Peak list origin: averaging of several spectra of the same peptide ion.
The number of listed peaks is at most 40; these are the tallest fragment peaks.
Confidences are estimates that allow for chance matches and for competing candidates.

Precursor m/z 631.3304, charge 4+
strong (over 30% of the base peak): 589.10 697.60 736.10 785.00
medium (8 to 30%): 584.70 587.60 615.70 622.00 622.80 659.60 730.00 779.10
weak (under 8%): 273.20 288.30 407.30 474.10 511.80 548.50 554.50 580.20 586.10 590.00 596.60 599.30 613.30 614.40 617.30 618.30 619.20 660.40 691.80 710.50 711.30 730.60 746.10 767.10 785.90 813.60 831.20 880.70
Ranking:
#1 GLFDNSEVQIHVQNKPAIDELR	good
Mods: none
Calculated mass: 2521.2925 Da
Source protein: SRP-independent targeting protein 3 homolog (pho88, O42940)
Protein's organism: Schizosaccharomyces pombe
Peak identities: 288.30 = y2; 813.60 = y7; 710.50 = y12^2; 767.10 = y13^2; 831.20 = y14^2; 880.70 = y15^2; 587.60 = y15^3; 659.60 = y17^3; 697.60 = y18^3; 736.10 = y19^3; 785.00 = y20^3; 617.30 = b6-NH3; 779.10 = y20-H2O^3 or y20-NH3^3

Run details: Species sampled: Schizosaccharomyces pombe. MS/MS fragmentation: CID. Fragment masses are of low resolution, good to about 0.5 m/z.